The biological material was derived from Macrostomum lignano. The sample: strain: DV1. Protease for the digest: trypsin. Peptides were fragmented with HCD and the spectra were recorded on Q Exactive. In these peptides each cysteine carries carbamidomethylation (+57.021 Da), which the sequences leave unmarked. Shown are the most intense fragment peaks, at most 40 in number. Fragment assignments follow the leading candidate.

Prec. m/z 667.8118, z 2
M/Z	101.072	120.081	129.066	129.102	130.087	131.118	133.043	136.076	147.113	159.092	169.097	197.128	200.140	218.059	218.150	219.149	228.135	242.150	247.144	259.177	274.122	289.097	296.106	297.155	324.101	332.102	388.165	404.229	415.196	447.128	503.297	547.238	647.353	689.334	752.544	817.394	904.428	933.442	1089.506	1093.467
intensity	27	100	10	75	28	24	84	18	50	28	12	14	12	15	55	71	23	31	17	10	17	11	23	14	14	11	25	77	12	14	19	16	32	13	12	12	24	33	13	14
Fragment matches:
ion	m/z
a2	101.072
b2	129.066
y1-H2O	129.102
y1-NH3	130.087
C(cam) immonium	133.043
y1	147.113
W immonium	159.092
y2-H2O	200.140
y2	218.150
b3	242.150
int. CGN	332.102
y3	404.229
int. CGND	447.128
y4	503.297
y10++	547.238
y6	647.353
y9	933.442
y10	1093.467
Peptide call: GAICGNDGSVWAK, very strong
Modifications: only the fixed ones
Molecular formula: C56H87N17O19S
Source protein: Profilin (BOX15_Mlig021957g1, A0A267E4Y7)
Cleavage: one end was not made by the enzyme
Order not shown by the fragments: G1-A2, G5-D7, G8-S9